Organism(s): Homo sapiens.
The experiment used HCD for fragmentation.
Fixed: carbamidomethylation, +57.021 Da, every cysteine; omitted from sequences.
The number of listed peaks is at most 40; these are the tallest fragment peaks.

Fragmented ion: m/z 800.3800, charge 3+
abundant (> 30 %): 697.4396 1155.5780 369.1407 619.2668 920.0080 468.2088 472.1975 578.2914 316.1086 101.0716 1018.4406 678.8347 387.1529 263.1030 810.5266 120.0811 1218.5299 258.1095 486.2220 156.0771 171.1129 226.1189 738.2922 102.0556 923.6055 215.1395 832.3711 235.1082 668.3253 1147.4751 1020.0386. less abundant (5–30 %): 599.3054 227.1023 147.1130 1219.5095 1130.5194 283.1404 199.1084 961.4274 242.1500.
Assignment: EEQVISLGPQ(deam)VAEGENVFGVCH, probability 0.80 / EEQVISLGPQVAEGENVFGVCH at M+1, probability 0.15
The 1 Da shift has two readings: isotope or deamidation.
Protein: Small ribosomal subunit protein uS11 (RPS14, P62263) | Position in protein: 11-32 | Precursor neutral mass: 2398.118 Da
Marked peaks (top candidate): 101.0716: immonium Q; 102.0556: a1; 120.0811: immonium F; 156.0771: y1; 171.1129: internal-LG; 199.1084: internal-PQ(deam)-28; 227.1023: internal-PQ(deam); 258.1095: internal-EQ; 316.1086: y2; 369.1407: b3-18; 387.1529: b3; 468.2088: b4-18; 472.1975: y4; 486.2220: b4; 599.3054: b5; 619.2668: y5; 668.3253: b6-18; 832.3711: y7; 961.4274: y8; 1018.4406: y9; 1147.4751: y10; 1218.5299: y11